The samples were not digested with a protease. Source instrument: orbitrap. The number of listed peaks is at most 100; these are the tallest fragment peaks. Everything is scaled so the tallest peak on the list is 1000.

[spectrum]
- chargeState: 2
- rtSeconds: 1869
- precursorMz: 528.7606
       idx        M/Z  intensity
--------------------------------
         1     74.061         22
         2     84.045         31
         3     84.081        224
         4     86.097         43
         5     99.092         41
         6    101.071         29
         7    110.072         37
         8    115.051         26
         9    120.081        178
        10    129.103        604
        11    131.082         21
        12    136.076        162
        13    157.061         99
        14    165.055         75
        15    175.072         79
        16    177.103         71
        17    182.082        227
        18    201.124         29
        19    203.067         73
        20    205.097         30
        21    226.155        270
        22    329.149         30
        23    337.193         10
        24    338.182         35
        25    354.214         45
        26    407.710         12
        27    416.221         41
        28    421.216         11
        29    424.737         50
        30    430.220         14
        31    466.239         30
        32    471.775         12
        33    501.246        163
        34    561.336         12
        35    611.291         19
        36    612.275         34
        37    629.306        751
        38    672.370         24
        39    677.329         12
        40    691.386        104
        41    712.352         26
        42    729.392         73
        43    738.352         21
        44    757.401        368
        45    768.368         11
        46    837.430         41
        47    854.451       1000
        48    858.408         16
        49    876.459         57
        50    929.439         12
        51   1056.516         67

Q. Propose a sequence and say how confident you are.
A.
#1 SDPKQYRY, very high, 99%

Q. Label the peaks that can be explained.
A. 854.45 (y6+), 629.31 (y4+), 757.40 (y5+), 226.16 (int(PK)), 182.08 (y1+), 84.08 (Imm-K-NH3), 501.25 (y3+), 136.08 (Imm-Y), 175.07 (a2+), 203.07 (b2+), 1056.52 (precursor+), 354.21 (int(PKQ)), 837.43 (y6-NH3+), 338.18 (y2+), 612.28 (y4-NH3+), 84.05 (Imm-Q-NH3), 101.07 (Imm-Q), 611.29 (y4-H2O+), 858.41 (b7-NH3+)
Likely also present: KAKDTQGFY (2+), giving 329.15 (y2+), 672.37 (b6+), 729.39 (b7+), 876.46 (b8+), 929.44 (y8+)